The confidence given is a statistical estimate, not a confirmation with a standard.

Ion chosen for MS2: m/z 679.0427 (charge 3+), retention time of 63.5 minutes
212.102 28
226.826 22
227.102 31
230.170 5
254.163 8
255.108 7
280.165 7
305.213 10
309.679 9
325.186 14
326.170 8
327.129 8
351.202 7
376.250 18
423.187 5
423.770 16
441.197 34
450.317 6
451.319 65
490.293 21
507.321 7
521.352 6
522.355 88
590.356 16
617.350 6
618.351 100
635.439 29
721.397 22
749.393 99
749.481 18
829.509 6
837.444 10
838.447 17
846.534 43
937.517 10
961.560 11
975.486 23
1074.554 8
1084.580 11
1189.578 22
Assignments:
| m/z | ion |
|---|---|
| 212.102 | int PN |
| 227.102 | int PE |
| 305.213 | whole tag |
| 325.186 | int PNL |
| 326.170 | int PEV |
| 327.129 | int DPN |
| 376.250 | b1 |
| 423.770 | y5^2+ |
| 441.197 | int PEVD |
| 451.319 | y1 |
| 490.293 | b2 |
| 522.355 | y2 |
| 590.356 | a3 |
| 618.351 | b3 |
| 635.439 | y3 |
| 721.397 | a4 |
| 749.393 | b4 |
| 749.481 | y4 |
| 829.509 | y5-NH3 |
| 846.534 | y5 |
| 961.560 | y6 |
| 975.486 | b6 |
| 1074.554 | b7 |
| 1189.578 | b8 |
Proposed sequence: (tmtpro)-ANQMPEVDPNLAK(tmtpro), near certain, 99%
Modifications: a TMTpro tag on the N-terminus and a TMTpro tag on K13
Formula: C76[13C]14H149N19[15N]4O27S
Calculated monoisotopic mass: 2034.1065 Da
Mass error: -0.1 ppm
Intensity explained: 84%
Bond coverage: 11 of 12
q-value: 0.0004
Species: Bdellovibrio bacteriovorus
Residues the ladder does not order: P5-E6

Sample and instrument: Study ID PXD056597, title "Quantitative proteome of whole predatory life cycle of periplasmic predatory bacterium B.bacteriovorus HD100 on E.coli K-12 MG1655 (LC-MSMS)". Sample from Bdellovibrio bacteriovorus HD100. Experimental condition: strain: HD100 and K-12 MG1655; material: cell pellet; genotype: wild type; medium: Ca/HEPES buffer. For digestion, trypsin was used. Run on Orbitrap Fusion Lumos.